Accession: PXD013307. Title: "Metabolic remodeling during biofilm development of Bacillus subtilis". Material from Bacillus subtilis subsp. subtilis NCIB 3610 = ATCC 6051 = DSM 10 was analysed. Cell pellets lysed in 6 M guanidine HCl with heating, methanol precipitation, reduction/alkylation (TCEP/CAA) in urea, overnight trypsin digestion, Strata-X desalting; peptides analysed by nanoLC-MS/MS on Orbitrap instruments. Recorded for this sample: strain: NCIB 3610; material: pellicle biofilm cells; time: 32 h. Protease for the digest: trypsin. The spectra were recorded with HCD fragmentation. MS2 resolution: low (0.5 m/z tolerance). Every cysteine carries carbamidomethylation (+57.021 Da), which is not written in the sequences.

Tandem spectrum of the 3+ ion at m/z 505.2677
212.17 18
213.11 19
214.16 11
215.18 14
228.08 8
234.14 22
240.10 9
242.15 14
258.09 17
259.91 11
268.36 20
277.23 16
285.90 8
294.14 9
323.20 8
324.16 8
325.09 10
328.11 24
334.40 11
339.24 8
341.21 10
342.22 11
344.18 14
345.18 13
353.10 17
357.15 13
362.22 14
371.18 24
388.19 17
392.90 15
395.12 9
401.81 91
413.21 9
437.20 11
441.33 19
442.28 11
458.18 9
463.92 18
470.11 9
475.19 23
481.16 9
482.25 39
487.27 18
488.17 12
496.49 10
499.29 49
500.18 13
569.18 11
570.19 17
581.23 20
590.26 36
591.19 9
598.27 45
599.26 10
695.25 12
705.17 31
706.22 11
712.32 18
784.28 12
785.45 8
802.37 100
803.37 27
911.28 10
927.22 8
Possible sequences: {"KLEQVNPDDLQSK": 0.99}
Modifications: none | Molecular formula: C64H108N18O24 | Monoisotopic mass: 1512.7784 Da | Precursor mass error: +1.9 ppm | Backbone bonds with an ion: 9 of 12 | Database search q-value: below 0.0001 | From protein: Uncharacterized protein YaaN (yaaN, P37535) | Species: Bacillus subtilis | Residues whose order the peaks leave open: K1-L2, Q4-V5, S12-K13
Interpreted peaks:
| m/z | ion |
|---|---|
| 234.14 | y2 |
| 362.22 | y3 |
| 475.19 | y4 |
| 590.26 | y5 |
| 705.17 | y6 |
| 802.37 | y7 |
| 401.81 | y7²⁺ |
| 242.15 | b2 |
| 371.18 | b3 |
| 598.27 | b5 |
| 712.32 | b6 |
| 458.18 | y4-NH3 |
| 482.25 | b4-NH3 |
| 581.23 | b5-NH3 |
| 344.18 | y3-H2O or y6-H2O²⁺ |
| 353.10 | y6²⁺ or b3-H2O |
| 591.19 | y5 isotope |
| 599.26 | b5 isotope |
| 706.22 | y6 isotope |
| 803.37 | y7 isotope |